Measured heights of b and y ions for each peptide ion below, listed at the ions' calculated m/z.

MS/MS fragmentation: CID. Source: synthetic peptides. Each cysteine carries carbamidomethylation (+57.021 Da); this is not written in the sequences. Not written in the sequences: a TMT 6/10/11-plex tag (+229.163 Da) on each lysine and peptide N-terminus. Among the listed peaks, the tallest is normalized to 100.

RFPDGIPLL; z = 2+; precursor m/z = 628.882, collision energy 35
245.19 4 y2
342.24 35 y3
373.21 65 b4²⁺
386.27 5 b1
401.72 16 b5²⁺
455.32 1 y4
458.27 29 b6²⁺
506.79 51 b7²⁺
512.34 2 y5
533.34 4 b2
563.33 100 b8²⁺
724.42 3 y7
745.42 28 b4
802.44 8 b5
871.49 4 y8
915.52 73 b6
1012.58 2 b7
1125.66 2 b8

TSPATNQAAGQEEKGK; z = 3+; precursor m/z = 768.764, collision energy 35
331.22 14 b1
376.28 8 y1
395.78 31 y3²⁺
418.25 31 b2
433.30 19 y2
460.30 26 y4²⁺
515.30 7 b3
524.82 21 y5²⁺
586.34 19 b4
588.85 14 y6²⁺
617.36 47 y7²⁺
652.88 46 y8²⁺
687.39 16 b5
688.40 30 y9²⁺
752.43 18 y10²⁺
790.56 14 y3
801.43 14 b6
809.45 23 y11²⁺
859.98 24 y12²⁺
895.49 17 y13²⁺
919.60 12 y4
929.49 15 b7
936.50 34 b14²⁺
944.02 100 y14²⁺
987.54 70 y15²⁺
1000.53 17 b8
1048.64 14 y5
1071.56 14 b9
1128.58 6 b10
1176.70 3 y6
1233.72 16 y7
1256.64 5 b11
1304.76 8 y8
1375.79 6 y9
1385.69 6 b12
1514.73 8 b13

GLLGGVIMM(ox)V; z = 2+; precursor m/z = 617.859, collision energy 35
265.12 28 y2
396.16 53 y3
400.28 5 b2
509.25 47 y4
513.36 12 b3
570.38 5 b4
608.31 67 y5
627.40 2 b5
722.36 9 y7
726.47 65 b6
835.44 2 y8
839.56 100 b7
970.60 63 b8
1117.63 5 b9

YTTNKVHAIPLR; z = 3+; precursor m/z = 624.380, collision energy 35
353.72 1 y6²⁺
385.26 19 y3
393.23 7 b1
494.28 20 b2
498.34 10 y4
533.82 35 b5²⁺
569.38 36 y5
581.88 6 y8²⁺
583.35 46 b6²⁺
595.33 4 b3
638.91 7 y9²⁺
651.88 61 b7²⁺
687.40 99 b8²⁺
689.43 13 y10²⁺
706.44 28 y6
709.37 3 b4
739.95 32 y11²⁺
743.94 100 b9²⁺
792.47 13 b10²⁺
805.50 10 y7
849.01 59 b11²⁺
1066.63 3 b5
1165.70 3 b6

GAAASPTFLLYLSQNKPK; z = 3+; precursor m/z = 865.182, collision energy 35
287.19 5 b1
358.23 5 b2
376.28 16 y1
415.80 3 y3²⁺
429.27 14 b3
472.82 13 y4²⁺
473.33 61 y2
500.30 18 b4
536.85 3 y5²⁺
580.36 27 y6²⁺
587.34 24 b5
636.91 12 y7²⁺
684.39 9 b6
718.44 16 y8²⁺
774.98 11 y9²⁺
785.44 12 b7
830.59 14 y3
831.52 4 y10²⁺
905.06 4 y11²⁺
932.50 20 b8
944.63 23 y4
955.58 2 y12²⁺
1004.11 22 y13²⁺
1045.59 17 b9
1047.62 41 y14²⁺
1061.11 100 b16²⁺
1072.69 15 y5
1083.14 4 y15²⁺
1109.64 4 b17²⁺
1118.66 17 y16²⁺
1158.67 33 b10
1159.72 45 y6
1272.80 19 y7
1321.74 9 b11
1434.82 3 b12
1435.87 15 y8
1521.85 1 b13
1548.95 4 y9
1649.91 2 b14
1763.95 2 b15

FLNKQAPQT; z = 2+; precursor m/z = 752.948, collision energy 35
248.12 2 y2
345.18 14 y3
377.24 10 b1
416.21 3 y4
481.32 6 b4²⁺
490.32 9 b2
544.27 4 y5
545.34 51 b5²⁺
564.83 2 y8²⁺
580.86 100 b6²⁺
604.37 9 b3
629.39 9 b7²⁺
693.42 92 b8²⁺
901.53 7 y6
961.62 8 b4
1015.57 11 y7
1089.68 14 b5
1128.66 11 y8
1160.72 47 b6
1257.77 1 b7

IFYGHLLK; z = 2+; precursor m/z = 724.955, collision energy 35
343.25 53 b1
370.26 3 y4²⁺
376.28 72 y1
398.77 1 y5²⁺
424.24 7 b5²⁺
480.30 5 y6²⁺
489.36 84 y2
490.32 75 b2
537.32 1 b7²⁺
553.83 15 y7²⁺
602.44 63 y3
653.39 57 b3
710.41 39 b4
739.50 34 y4
796.52 85 y5
847.47 56 b5
959.59 65 y6
960.55 84 b6
1073.63 42 b7
1106.66 100 y7

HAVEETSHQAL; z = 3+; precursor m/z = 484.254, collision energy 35
203.14 2 y2
219.64 3 b2²⁺
269.17 20 b3²⁺
328.67 5 y6²⁺
331.20 2 y3
333.69 23 b4²⁺
367.23 9 b1
393.19 4 y7²⁺
398.21 28 b5²⁺
438.27 19 b2
448.74 19 b6²⁺
457.71 8 y8²⁺
468.26 37 y4
507.25 2 y9²⁺
537.33 22 b3
542.77 3 y10²⁺
555.29 8 y5
560.78 6 b8²⁺
624.81 25 b9²⁺
656.34 11 y6
660.33 100 b10²⁺
666.38 6 b4
785.38 8 y7
795.42 3 b5
896.47 2 b6
914.42 11 y8